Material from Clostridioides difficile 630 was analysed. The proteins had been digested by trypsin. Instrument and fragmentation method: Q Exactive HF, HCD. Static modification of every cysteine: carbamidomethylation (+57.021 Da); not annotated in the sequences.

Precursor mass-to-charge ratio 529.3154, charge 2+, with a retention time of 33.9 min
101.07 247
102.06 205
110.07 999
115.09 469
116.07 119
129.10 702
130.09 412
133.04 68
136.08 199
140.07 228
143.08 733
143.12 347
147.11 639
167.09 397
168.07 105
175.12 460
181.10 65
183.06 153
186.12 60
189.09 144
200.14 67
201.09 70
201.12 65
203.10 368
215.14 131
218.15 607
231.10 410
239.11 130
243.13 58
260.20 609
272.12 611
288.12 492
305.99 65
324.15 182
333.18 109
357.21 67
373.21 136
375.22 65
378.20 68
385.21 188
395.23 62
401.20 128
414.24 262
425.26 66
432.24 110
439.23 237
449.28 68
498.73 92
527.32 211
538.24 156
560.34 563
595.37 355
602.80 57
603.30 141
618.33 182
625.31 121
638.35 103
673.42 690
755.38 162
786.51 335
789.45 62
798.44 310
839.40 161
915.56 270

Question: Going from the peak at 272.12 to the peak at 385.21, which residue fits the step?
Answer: A residue mass of 113.08, that of leucine or isoleucine (L/I), matches the observed gap of 113.09.

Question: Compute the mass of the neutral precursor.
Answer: 1056.616 Da [(m/z − 1.00728) × 2].

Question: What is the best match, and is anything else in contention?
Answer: {"AAEILGKDIK": "99%"}

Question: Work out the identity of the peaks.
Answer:
147.11  y(1) +K
260.20  y(2) +I
375.22  y(3) +D
560.34  y(5) +GK
673.42  y(6) +L
786.51  y(7) +I
915.56  y(8) +E
143.08  b(2) +AA
272.12  b(3) +E
385.21  b(4) +I
798.44  b(8)
129.10  y(1)-H2O
130.09  y(1)-NH3
357.21  y(3)-H2O
449.28  y(8)-H2O++
115.09  a(2)
414.24  int LGKD
102.06  E immonium